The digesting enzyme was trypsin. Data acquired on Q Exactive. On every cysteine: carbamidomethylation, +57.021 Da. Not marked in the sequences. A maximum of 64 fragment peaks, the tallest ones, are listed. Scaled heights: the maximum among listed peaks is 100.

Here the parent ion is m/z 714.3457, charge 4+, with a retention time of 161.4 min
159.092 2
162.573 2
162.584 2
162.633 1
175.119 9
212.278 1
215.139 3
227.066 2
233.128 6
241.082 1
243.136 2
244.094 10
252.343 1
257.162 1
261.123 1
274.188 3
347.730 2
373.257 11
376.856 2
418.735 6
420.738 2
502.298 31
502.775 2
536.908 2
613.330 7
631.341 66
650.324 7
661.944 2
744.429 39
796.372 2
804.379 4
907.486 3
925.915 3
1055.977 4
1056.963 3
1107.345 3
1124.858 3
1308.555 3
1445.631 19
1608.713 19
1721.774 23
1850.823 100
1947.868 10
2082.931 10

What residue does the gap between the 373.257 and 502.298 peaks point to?
The difference is 129.041, which corresponds to glutamate (E), residue mass 129.043.

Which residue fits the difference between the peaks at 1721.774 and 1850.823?
Gap 129.049: glutamate (E), residue mass 129.043.

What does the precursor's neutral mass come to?
By the relation M = (m/z − 1.00728) × 4, M is 2853.354 Da.

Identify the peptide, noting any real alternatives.
DQWTKYEEEVHYLEPYLEEVVR (99%)

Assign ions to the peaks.
159.092: immonium W, 175.119: y1, 227.066: b2-NH3, 233.128: internal-PY-CO, 243.136: y4-NH3 2+, 244.094: b2, 257.162: y2-NH3, 261.123: internal-PY, 274.188: y2, 373.257: y3, 502.298: y4, 502.775: y8 2+, 536.908: b12 3+, 613.330: y5-H2O, 631.341: y5, 744.429: y6, 804.379: b6-H2O, 907.486: y7, 925.915: b14 2+, 1055.977: b16 2+, 1445.631: b11, 1608.713: b12, 1721.774: b13, 1850.823: b14, 1947.868: b15

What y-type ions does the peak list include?
y1, y2, y3, y4, y5, y6, y7 and y8.

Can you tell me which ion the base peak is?
The ion observed at m/z 1850.823 is b14. It represents the first 14 residues (DQWTKYEEEVHYLE), charge 1+.

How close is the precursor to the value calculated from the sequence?
theoretical_mz=714.3447; error=+1.4 ppm.